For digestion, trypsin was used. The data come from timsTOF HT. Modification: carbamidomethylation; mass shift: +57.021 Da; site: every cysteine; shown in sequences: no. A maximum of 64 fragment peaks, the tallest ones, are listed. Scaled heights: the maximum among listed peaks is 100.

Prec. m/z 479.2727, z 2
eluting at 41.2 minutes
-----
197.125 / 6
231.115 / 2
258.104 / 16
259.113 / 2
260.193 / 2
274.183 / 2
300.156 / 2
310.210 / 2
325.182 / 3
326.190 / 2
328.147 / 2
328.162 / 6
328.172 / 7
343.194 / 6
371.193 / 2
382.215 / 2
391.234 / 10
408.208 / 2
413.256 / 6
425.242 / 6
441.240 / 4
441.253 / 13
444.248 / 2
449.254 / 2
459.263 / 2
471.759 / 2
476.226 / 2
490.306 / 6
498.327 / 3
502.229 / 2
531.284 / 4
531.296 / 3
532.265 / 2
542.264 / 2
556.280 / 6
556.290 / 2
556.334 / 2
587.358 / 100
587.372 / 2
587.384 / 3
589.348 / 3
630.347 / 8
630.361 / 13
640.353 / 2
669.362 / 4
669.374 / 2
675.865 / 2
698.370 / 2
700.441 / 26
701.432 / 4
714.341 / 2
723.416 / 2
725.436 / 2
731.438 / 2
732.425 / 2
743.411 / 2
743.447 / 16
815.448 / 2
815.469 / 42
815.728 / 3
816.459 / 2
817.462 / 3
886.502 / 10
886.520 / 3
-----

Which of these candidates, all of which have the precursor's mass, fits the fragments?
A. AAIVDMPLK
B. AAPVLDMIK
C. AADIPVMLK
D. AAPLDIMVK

The answer is C, AADIPVMLK.

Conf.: 99%
Fragment assignments: y2 = 260.193; y3 = 391.234; y4 = 490.306; y5 = 587.358; y6 = 700.441; y7 = 815.469; y8 = 886.502; b3 = 258.104; b4 = 371.193; a4 = 343.194; int(VM) = 231.115; int(ADI) = 300.156; int(IPV) = 310.210; int(IPVM) = 441.253